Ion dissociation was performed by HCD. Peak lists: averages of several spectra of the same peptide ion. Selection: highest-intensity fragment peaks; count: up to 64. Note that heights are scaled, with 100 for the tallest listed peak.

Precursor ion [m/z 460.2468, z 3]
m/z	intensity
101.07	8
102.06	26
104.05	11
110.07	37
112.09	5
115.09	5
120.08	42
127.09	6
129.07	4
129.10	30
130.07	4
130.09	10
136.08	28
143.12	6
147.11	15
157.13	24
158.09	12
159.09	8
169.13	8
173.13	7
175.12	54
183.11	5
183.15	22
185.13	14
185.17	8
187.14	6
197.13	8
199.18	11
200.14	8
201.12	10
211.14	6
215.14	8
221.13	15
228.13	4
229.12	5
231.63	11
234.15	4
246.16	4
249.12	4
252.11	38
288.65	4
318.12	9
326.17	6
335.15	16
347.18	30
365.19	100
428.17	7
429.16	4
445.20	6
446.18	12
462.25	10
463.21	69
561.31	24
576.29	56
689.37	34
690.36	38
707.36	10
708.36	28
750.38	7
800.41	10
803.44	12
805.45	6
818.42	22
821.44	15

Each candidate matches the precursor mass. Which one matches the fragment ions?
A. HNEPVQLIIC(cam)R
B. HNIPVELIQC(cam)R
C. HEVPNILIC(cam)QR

B
The matched b and y ions number 5 for A, 14 for B and 7 for C.

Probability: 99%
Annotation:
365.19: b3
463.21: y3
576.29: y4
175.12: y1
252.11: b2
690.36: b6
110.07: H immonium
689.37: y5
347.18: b3-H2O
102.06: E immonium
561.31: b5
183.15: internal IP-CO
818.42: y6
335.15: y2
446.18: y3-NH3
803.44: b7
158.09: y1-NH3
231.63: b4 2+
462.25: b4
201.12: internal VE-CO
800.41: y6-H2O
318.12: y2-NH3
101.07: Q immonium
197.13: internal PV
200.14: internal NI-CO
169.13: internal PV-CO
211.14: internal IP
326.17: internal PVE
445.20: y3-H2O
229.12: internal VE
112.09: R-NH3 immonium
288.65: y4 2+
228.13: internal NI